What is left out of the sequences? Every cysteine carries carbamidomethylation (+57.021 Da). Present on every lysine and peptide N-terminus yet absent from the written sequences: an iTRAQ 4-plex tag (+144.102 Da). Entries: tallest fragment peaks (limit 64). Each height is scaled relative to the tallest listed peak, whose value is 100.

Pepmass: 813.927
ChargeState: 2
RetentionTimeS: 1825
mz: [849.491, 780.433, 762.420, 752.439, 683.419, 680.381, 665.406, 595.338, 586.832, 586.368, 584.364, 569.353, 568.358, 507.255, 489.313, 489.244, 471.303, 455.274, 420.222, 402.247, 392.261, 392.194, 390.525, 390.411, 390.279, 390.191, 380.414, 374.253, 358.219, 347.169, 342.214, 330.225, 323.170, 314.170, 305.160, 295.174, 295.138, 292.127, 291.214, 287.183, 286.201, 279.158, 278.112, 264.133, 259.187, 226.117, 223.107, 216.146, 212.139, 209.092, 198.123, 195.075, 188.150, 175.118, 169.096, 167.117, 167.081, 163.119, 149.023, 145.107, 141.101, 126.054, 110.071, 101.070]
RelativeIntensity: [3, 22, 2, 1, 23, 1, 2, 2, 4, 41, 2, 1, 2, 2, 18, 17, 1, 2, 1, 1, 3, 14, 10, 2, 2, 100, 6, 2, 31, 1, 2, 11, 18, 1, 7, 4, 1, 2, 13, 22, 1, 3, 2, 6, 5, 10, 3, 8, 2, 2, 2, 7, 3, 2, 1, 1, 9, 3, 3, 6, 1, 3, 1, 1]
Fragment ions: [(586.368, "y4"), (358.219, "b3"), (683.419, "y5"), (287.183, "b2"), (323.170, "internal PPQ"), (489.313, "y3"), (291.214, "y1"), (330.225, "a3"), (216.146, "b1"), (145.107, "cleaved tag"), (259.187, "a2"), (188.150, "a1"), (849.491, "y7-H3PO4"), (392.261, "y2"), (665.406, "y5-H2O"), (374.253, "y2-H2O"), (455.274, "b4"), (568.358, "y4-H2O"), (420.222, "internal PPQP"), (680.381, "b6"), (752.439, "y6-H3PO4"), (101.070, "imm(Q)"), (471.303, "y3-H2O")]
First choice: AAAPPQPS(ph)PPPTK
Assignment confidence: very strong
Modifications: phosphorylation on S8
Calculated monoisotopic mass: 1625.8422 Da
Cleavages seen: 10 of 12
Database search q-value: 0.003
Protein match: Transcription initiation factor TFIID subunit 6 (TAF6, P49848)
Organism: Homo sapiens
Neutral mass: 1625.839 Da

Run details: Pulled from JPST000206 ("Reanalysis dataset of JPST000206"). Species of origin: Homo sapiens. Sample conditions: strain: HCT116; material: cells; extract: IMAC phosphopeptide enrichment; itraq mix: metastatic clone (116, 117) and non-metastatic parent clone (114, 115). Digestion protease: trypsin. Acquisition was done on LTQ Orbitrap Velos.